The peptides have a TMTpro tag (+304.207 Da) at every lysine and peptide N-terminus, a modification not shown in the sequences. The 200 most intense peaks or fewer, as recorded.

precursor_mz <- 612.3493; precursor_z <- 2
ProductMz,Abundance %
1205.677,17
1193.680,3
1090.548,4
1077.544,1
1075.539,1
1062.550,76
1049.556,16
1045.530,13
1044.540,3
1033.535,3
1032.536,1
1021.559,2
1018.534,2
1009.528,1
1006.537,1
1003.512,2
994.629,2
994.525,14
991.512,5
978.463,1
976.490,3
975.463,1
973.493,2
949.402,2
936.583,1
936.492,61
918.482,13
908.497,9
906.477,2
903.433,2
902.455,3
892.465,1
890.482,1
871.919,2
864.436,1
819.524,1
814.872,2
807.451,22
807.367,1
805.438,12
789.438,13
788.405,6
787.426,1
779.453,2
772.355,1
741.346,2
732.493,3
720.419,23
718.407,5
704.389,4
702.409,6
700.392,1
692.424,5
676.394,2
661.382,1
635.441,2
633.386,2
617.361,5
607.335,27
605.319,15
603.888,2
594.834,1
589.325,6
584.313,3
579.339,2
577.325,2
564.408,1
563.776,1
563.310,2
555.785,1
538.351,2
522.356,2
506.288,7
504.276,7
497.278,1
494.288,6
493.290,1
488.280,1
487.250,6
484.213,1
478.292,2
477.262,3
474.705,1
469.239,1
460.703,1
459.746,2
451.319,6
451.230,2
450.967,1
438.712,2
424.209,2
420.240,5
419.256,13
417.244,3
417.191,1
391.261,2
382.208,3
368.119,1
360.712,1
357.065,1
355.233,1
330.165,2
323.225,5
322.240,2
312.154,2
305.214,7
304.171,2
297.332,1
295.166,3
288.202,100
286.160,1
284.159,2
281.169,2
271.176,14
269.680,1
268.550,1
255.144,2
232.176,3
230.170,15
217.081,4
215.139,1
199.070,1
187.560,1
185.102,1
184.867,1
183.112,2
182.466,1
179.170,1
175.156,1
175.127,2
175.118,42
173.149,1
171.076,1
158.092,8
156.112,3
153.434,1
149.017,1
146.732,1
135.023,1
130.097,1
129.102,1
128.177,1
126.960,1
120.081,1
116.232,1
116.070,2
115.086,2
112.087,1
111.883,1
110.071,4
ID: NSTISELR
Estimated confidence: 99%
Elemental formula: C45[13C]7H91N13[15N]2O18 | Measured neutral mass: 1222.684 Da | Order not fixed by the main ion series: none
Fragment assignments:
* 288.202 = y2
* 936.492 = b6
* 175.118 = y1
* 607.335 = b3
* 720.419 = b4
* 807.451 = b5
* 271.176 = y2-NH3
* 419.256 = b1
* 918.482 = b6-H2O
* 789.438 = b5-H2O
* 805.438 = y7
* 908.497 = a6
* 158.092 = y1-NH3
* 305.214 = whole tag
* 504.276 = y4
* 506.288 = b2
* 487.250 = y4-NH3
* 589.325 = b3-H2O
* 788.405 = y7-NH3
* 702.409 = b4-H2O
* 617.361 = y5
* 692.424 = a4
* 718.407 = y6
* 217.081 = internal-SE
* 417.244 = y3
* 391.261 = a1
* 779.453 = a5
* 579.339 = a3
* 478.292 = a2
* 312.154 = internal-ISE-H2O
* 330.165 = internal-ISE
* 112.087 = R-NH3 immonium
* 199.070 = internal-SE-H2O
* 700.392 = y6-H2O
* 215.139 = internal-TI
* 787.426 = y7-H2O
* 488.280 = b2-H2O

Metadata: The sample originates from Mus musculus. Experimental condition: strain: C57BL/6J; genotype: wild type; mixed in run: ages 6, 15, 24 and 30 months. Digestion: trypsin. Spectrometer: Orbitrap Fusion Lumos.